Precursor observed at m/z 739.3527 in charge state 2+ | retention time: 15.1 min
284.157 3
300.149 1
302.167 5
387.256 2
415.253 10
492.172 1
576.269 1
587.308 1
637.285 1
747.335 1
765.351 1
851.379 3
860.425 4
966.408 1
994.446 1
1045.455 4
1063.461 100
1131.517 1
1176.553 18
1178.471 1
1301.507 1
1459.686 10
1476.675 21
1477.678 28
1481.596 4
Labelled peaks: y11+ (1063.461), y12+ (1176.553), b4+ (415.253), b3+ (302.167), y11-H2O+ (1045.455), y9+ (851.379), b3-H2O+ (284.157), a4+ (387.256), y6+ (576.269), y10+ (966.408)
Peptide candidates:
  TTVIPDSSTGESAGR (confidence 0.90)
Elemental formula: C59H100N18O26
Explained intensity: 65%
Cleavages seen: 5 of 14
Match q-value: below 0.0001
Protein match: Gag1-like clamp domain-containing protein (PDIGIT_LOCUS12372, A0A9W4UQN3)
Position in protein: 156-170
Measured neutral mass: 1476.691 Da
Order taken from the database: T1-V3, S7-T9, G10-R15

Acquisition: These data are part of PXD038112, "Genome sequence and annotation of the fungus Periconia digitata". In terms of species, the sample is from Periconia digitata. Conditions of this sample: strain: Y3 (CNCM I-4278); material: mycelium. Digest: trypsin. Instrument used: timsTOF Pro.